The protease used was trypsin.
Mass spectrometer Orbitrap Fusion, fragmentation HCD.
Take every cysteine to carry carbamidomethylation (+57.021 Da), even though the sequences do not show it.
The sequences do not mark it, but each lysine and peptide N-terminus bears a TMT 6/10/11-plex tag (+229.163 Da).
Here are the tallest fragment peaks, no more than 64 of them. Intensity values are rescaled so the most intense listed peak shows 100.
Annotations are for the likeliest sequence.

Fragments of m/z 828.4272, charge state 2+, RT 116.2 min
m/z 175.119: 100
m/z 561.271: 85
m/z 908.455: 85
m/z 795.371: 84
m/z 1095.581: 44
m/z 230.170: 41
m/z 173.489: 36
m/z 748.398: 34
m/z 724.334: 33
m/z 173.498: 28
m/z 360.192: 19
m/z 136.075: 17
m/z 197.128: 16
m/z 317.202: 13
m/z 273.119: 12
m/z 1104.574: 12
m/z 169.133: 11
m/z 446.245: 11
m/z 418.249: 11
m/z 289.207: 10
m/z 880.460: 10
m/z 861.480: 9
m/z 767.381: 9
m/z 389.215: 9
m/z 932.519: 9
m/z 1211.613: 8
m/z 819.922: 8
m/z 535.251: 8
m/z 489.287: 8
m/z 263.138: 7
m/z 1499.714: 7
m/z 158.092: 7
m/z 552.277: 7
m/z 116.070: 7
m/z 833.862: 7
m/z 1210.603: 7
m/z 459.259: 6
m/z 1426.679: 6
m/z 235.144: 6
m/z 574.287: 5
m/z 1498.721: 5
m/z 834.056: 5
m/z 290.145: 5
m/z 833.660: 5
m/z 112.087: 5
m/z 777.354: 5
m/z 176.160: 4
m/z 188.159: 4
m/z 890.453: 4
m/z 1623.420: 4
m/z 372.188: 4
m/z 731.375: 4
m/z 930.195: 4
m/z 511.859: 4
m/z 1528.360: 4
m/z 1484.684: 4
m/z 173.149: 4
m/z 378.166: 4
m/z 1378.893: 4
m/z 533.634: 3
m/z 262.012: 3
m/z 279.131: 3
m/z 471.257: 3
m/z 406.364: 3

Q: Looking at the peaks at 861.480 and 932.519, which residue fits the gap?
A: The residue mass of alanine (A) is 71.037, which matches the gap of 71.039.

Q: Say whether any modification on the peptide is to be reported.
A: No reportable modification.

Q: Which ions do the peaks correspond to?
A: imm. R-NH3 (112.087); imm. Y (136.075); y1-NH3 (158.092); int. PV-CO (169.133); y1 (175.119); int. PV (197.128); cleaved tag (230.170); int. VY-CO (235.144); int. VY (263.138); y2-NH3 (273.119); a1 (289.207); y2 (290.145); b1 (317.202); int. PVY (360.192); y3-NH3 (372.188); int. YVD (378.166); y3 (389.215); a2 (418.249); b2 (446.245); int. PVYV (459.259); y4-NH3 (535.251); y4 (552.277); b3 (561.271); int. PVYVD (574.287); b4 (724.334); y6-NH3 (731.375); y6 (748.398); a5 (767.381); b5-H2O (777.354); b5 (795.371); y7 (861.480); a6 (880.460); b6-H2O (890.453); b6 (908.455); y8 (932.519); y9 (1095.581); b8 (1104.574); y10 (1210.603); y10 isotope (1211.613)

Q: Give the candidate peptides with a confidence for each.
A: SEDYALPVYVDR
Estimated confidence: high
Alternatives: -

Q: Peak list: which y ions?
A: y1, y2, y3, y4, y6, y7, y8, y9 and y10.

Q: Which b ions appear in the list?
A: b1, b2, b3, b4, b5, b6 and b8.

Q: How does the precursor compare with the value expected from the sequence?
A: The calculated value is m/z 828.4275, and the resulting error is -0.4 ppm.